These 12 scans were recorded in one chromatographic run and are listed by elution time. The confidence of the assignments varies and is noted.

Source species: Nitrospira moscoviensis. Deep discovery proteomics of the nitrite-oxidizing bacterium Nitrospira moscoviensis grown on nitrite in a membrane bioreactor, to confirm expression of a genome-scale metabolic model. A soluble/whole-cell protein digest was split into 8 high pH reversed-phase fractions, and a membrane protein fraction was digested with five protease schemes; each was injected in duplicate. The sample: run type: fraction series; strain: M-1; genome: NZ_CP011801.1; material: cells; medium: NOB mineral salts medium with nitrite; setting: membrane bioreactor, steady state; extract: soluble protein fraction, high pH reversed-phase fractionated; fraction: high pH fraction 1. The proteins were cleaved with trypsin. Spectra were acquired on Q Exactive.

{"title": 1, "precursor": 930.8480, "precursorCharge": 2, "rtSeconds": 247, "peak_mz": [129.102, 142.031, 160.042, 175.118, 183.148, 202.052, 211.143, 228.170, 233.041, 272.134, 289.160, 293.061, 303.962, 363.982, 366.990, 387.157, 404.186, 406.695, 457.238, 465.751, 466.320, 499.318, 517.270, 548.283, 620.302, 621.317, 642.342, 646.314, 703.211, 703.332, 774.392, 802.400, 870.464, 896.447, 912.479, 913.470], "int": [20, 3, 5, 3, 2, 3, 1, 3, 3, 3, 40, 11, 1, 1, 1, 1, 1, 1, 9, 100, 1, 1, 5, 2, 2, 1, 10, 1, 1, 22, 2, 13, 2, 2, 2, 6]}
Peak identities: none made
Rank 1: unidentified

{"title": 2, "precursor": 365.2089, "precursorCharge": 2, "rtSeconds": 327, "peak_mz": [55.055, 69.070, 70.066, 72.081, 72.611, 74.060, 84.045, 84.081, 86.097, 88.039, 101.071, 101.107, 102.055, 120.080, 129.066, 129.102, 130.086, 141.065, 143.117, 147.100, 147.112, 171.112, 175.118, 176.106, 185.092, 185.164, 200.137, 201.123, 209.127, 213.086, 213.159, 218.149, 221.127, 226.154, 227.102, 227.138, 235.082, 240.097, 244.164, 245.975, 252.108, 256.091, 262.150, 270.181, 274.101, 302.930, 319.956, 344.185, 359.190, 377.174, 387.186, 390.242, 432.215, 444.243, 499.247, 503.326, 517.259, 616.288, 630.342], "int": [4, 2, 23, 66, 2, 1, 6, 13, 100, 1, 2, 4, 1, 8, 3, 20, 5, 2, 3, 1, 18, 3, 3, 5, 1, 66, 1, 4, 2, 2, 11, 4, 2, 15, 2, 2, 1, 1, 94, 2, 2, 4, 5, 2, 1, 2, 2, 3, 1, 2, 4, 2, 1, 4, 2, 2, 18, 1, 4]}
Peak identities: 147.112 y1 +K | 244.164 y2 +P | 359.190 y3 +D | 517.259 y5 +GT | 630.342 y6 +I | 213.159 b2 +VI | 270.181 b3 +G | 129.102 y1-H2O | 130.086 y1-NH3 | 226.154 y2-H2O | 227.138 y2-NH3 | 499.247 y5-H2O | 185.164 a2 | 143.117 int IG-CO | 171.112 int IG | 185.092 int DP-CO | 213.086 int DP | 256.091 int GTD-H2O | 274.101 int GTD | 387.186 int IGTD | 70.066 immonium P | 72.081 immonium V | 74.060 immonium T | 84.081 immonium K-NH3 | 86.097 immonium L/I | 88.039 immonium D | 101.107 immonium K
Rank 1: VIGTDPK (fairly high)
Cleavages seen: 6 of 6
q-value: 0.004

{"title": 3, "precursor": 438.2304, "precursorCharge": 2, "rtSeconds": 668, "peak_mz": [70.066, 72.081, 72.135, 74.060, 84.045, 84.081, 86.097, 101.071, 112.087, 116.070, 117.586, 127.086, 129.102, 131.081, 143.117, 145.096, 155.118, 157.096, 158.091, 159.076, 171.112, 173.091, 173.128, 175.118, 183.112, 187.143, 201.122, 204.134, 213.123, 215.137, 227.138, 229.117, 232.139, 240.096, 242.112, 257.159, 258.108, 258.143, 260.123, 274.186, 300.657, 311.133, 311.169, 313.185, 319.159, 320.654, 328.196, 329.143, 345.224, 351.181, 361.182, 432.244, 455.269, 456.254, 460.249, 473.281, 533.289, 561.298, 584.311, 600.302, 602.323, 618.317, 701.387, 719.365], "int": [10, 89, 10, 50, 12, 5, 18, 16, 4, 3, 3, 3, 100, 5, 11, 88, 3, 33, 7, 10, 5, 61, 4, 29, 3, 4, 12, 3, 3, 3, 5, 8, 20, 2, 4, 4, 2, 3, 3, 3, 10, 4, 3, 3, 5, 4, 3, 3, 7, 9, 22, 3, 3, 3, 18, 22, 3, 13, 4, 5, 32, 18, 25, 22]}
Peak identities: 175.118 y1 +R | 232.139 y2 +G | 361.182 y3 +E | 460.249 y4 +V | 561.298 y5 +T | 618.317 y6 +G | 719.365 y7 +T | 157.096 b2 +GV | 258.143 b3 +T | 158.091 y1-NH3 | 600.302 y6-H2O | 300.657 y6-H2O++ | 351.181 y7-H2O++ | 129.102 a2 | 131.081 int TG-CO | 159.076 int TG | 173.128 int VT-CO | 183.112 int VT-H2O | 201.122 int VT | 229.117 int VE | 242.112 int TGT-H2O | 260.123 int TGT | 72.081 immonium V | 74.060 immonium T | 84.045 immonium E-H2O | 112.087 immonium R-NH3
Rank 1: GVTGTVEGR (high)
Cleavages seen: 7 of 8
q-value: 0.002
Probably mixed in: TAVEQAVR, 2+, precursor 437.24. Ions: 173.091 b2 | 274.186 y2 | 345.224 y3 | 473.281 y4 | 602.323 y5 | 701.387 y6

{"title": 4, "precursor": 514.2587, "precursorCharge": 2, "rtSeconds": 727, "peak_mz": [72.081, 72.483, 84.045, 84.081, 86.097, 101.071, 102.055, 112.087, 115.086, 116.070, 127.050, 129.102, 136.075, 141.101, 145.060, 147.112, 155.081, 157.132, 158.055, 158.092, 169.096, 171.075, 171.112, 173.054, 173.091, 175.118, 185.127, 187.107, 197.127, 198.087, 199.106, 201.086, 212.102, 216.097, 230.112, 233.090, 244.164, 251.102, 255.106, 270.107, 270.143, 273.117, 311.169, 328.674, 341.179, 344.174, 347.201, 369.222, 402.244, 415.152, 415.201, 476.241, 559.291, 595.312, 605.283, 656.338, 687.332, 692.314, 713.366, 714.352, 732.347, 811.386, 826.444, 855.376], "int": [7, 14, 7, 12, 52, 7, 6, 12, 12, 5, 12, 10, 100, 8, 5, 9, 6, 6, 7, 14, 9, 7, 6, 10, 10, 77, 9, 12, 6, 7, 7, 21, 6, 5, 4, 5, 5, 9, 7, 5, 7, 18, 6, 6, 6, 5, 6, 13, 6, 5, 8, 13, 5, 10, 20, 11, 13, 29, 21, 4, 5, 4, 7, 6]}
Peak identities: 175.118 y1 +R | 687.332 y7 | 344.174 y7++ | 199.106 b2 +TP | 270.143 b3 +A | 341.179 b4 +A | 158.092 y1-NH3 | 171.112 a2 | 84.045 immonium E-H2O | 102.055 immonium E | 112.087 immonium R-NH3
Rank 1: TPAAPAESAGR (very low)

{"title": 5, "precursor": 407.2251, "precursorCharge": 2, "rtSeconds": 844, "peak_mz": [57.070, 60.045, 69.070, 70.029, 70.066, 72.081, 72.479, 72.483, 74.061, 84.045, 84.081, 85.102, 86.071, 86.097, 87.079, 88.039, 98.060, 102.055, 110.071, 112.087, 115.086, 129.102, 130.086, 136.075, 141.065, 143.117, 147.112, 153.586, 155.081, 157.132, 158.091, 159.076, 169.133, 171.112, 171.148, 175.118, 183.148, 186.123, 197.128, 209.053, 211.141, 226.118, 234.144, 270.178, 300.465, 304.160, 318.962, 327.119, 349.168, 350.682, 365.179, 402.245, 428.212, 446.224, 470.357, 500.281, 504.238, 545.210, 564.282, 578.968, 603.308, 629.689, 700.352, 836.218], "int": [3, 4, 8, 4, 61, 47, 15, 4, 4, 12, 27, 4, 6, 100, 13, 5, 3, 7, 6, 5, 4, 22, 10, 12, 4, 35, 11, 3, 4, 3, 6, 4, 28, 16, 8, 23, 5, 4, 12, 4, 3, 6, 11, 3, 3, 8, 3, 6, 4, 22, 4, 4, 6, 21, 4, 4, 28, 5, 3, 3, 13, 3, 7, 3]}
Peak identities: 175.118 y1 +R | 304.160 y2 +E | 504.238 y4 +AE | 603.308 y5 +V | 700.352 y6 +P | 350.682 y6++ | 211.141 b2 +IP | 158.091 y1-NH3 | 183.148 a2 | 143.117 int VA-CO | 169.133 int PV-CO | 171.112 int VA | 197.128 int PV | 70.066 immonium P | 72.081 immonium V | 84.045 immonium E-H2O | 86.097 immonium L/I | 102.055 immonium E | 112.087 immonium R-NH3
Rank 1: IPVAEER (low)

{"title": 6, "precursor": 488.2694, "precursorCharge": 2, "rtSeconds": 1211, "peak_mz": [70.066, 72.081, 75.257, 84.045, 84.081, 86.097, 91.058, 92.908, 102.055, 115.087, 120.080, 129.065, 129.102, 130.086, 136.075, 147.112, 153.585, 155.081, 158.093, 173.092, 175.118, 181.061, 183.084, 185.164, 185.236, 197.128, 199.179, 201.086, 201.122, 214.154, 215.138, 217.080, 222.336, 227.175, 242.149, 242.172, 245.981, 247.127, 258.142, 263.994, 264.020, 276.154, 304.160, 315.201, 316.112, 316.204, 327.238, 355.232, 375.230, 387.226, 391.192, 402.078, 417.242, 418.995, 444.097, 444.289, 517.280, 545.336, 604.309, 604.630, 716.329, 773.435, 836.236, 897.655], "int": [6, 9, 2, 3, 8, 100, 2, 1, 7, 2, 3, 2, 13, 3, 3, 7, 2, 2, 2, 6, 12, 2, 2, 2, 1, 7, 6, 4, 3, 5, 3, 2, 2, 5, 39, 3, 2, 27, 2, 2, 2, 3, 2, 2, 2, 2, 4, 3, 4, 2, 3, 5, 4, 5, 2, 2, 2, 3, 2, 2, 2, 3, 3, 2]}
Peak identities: none made
Rank 1: unknown

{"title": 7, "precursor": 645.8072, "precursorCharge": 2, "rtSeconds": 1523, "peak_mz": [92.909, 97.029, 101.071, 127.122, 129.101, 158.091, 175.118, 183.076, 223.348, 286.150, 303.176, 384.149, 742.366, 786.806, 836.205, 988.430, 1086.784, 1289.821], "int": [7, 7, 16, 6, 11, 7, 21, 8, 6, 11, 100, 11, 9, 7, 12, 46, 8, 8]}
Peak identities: 175.118 y1 +R | 303.176 y2 +Q | 286.150 b2 +ER | 742.366 b6 | 988.430 b8 +MD | 158.091 y1-NH3 | 384.149 b3-NH3 | 101.071 immonium Q
Rank 1: ERDVIEMDQR (fairly high)
Cleavages seen: 4 of 9
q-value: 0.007

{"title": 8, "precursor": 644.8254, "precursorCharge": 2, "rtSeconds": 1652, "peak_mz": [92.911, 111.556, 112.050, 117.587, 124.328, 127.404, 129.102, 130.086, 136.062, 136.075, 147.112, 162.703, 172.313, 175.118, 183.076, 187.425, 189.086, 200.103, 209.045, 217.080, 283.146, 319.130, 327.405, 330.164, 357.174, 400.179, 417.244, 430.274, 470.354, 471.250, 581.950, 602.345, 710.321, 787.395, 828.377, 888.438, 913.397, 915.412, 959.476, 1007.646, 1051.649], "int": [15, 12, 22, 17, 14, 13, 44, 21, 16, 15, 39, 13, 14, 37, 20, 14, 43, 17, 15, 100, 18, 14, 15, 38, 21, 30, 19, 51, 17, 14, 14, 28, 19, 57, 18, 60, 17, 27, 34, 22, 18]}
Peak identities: 175.118 y1 +R | 430.274 y4 +GVV | 787.395 y8 | 888.438 y9 +T | 959.476 y10 +A | 217.080 b2 +SE | 330.164 b3 +L | 357.174 y7-NH3++ | 471.250 y10-H2O++ | 189.086 a2 | 400.179 int QDGV
Rank 1: SELATGGQDGVVR (fairly high)
Cleavages seen: 6 of 12
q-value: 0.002

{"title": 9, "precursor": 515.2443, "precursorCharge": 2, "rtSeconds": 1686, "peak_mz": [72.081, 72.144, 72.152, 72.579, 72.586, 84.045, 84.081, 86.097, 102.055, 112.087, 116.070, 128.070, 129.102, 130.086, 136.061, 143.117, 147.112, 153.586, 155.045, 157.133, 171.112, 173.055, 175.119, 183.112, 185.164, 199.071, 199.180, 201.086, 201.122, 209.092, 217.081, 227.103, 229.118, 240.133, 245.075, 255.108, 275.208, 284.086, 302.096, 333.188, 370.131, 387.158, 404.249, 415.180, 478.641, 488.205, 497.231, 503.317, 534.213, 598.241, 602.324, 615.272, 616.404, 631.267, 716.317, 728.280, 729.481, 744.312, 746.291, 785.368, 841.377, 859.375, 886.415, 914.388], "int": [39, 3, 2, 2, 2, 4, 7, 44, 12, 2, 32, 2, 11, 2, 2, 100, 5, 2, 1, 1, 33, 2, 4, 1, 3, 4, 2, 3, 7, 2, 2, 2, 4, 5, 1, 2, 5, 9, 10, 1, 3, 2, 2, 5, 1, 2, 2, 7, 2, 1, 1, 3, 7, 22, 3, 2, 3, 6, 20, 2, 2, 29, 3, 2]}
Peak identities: 116.070 y1 +P | 631.267 y5 | 746.291 y6 +D | 859.375 y7 +L | 171.112 b2 +AV | 785.368 b7 | 227.103 y2-H2O | 728.280 y6-H2O | 143.117 a2 | 201.122 int LD-CO | 217.081 int DE-CO | 229.118 int LD | 245.075 int DE | 387.158 int DDR | 72.081 immonium V | 84.045 immonium E-H2O | 86.097 immonium L/I | 102.055 immonium E | 112.087 immonium R-NH3
Rank 1: AVLDDRDEP (medium)

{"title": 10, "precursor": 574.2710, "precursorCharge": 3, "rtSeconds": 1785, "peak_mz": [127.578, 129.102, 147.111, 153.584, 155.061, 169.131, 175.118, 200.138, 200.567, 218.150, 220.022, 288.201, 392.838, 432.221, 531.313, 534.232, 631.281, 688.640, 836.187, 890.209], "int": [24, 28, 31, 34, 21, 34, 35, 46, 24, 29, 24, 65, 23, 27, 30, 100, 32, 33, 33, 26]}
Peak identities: 147.111 y1 +K | 218.150 y2 +A | 531.313 y5 +LAE | 534.232 b4 | 631.281 b5 +P | 129.102 y1-H2O | 200.138 y2-H2O
Rank 1: M(+15.99)RTEPVSDEELAEAK (fairly high)
Cleavages seen: 5 of 14
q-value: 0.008

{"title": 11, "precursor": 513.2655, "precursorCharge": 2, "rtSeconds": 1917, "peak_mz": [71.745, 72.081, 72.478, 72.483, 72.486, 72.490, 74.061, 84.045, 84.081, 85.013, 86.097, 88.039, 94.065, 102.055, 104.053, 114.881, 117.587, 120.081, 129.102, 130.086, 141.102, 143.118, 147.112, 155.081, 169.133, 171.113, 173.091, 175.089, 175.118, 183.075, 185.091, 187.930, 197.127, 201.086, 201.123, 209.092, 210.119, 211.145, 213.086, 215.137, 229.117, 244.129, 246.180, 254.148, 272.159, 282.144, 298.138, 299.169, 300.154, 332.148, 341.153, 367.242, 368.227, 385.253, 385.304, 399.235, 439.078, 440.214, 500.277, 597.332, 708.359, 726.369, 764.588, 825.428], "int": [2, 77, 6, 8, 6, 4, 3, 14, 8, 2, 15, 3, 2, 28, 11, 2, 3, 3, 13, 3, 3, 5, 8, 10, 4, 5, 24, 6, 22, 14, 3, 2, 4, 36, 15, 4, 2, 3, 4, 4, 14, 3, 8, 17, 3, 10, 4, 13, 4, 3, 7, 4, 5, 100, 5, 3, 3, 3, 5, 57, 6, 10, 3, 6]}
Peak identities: 175.118 y1 +R | 385.253 y3 +PL | 500.277 y4 +D | 597.332 y5 +P | 299.169 y5++ | 726.369 y6 +E | 201.086 b2 +EA | 300.154 b3 +V | 367.242 y3-H2O | 368.227 y3-NH3 | 708.359 y6-H2O | 183.075 b2-H2O | 282.144 b3-H2O | 102.055 a1 | 173.091 a2 | 272.159 a3 | 143.118 int AV-CO | 171.113 int AV | 185.091 int PD-CO | 201.123 int VE-CO | 213.086 int PD | 229.117 int VE | 72.081 immonium V | 84.045 immonium E-H2O | 86.097 immonium L/I | 88.039 immonium D
Rank 1: EAVEPDPLR (fairly high)
Cleavages seen: 6 of 8
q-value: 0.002

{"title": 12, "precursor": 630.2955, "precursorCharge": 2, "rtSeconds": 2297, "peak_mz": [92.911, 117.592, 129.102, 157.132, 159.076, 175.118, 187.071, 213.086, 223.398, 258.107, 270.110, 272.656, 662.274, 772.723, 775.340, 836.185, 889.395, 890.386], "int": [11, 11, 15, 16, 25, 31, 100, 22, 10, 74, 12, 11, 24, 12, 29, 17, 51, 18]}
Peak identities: 175.118 y1 +R | 662.274 y5 | 889.395 y7 +NL | 187.071 b2 +DA | 258.107 b3 +A | 159.076 a2
Rank 1: DAALNLDQEDR (fairly high)
Cleavages seen: 5 of 10
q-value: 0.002